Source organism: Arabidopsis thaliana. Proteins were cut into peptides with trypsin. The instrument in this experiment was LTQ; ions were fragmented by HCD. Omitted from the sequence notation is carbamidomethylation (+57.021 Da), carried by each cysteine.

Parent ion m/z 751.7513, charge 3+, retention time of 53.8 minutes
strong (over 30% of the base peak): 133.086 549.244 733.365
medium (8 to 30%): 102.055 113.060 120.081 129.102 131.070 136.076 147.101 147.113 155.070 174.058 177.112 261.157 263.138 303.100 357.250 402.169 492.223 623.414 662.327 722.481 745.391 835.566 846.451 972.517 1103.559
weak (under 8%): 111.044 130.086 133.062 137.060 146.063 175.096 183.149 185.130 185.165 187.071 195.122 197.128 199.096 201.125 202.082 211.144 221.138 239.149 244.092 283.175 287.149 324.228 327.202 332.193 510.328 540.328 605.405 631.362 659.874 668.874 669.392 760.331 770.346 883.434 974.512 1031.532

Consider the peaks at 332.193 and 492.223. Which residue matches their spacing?
The gap is 160.030, which matches cysteine (C) with carbamidomethylation, residue mass 160.031.

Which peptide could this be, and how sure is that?
  VPILSIVIGEGGSGGALAIGCANK, probability 0.99

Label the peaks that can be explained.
{"102.055": "immonium E", "129.102": "y1-H2O", "130.086": "y1-NH3", "147.113": "y1", "197.128": "b2", "202.082": "GGS internal", "244.092": "GEG internal", "261.157": "y2", "324.228": "PIL internal", "332.193": "y3", "492.223": "y4", "510.328": "b5", "549.244": "y5", "605.405": "b6-H2O", "623.414": "b6", "662.327": "y6", "722.481": "b7", "733.365": "y7", "835.566": "b8", "846.451": "y8", "972.517": "y21²⁺", "974.512": "y10", "1031.532": "y11"}

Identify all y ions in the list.
y1, y2, y3, y4, y5, y6, y7, y8, y10, y11 and y21.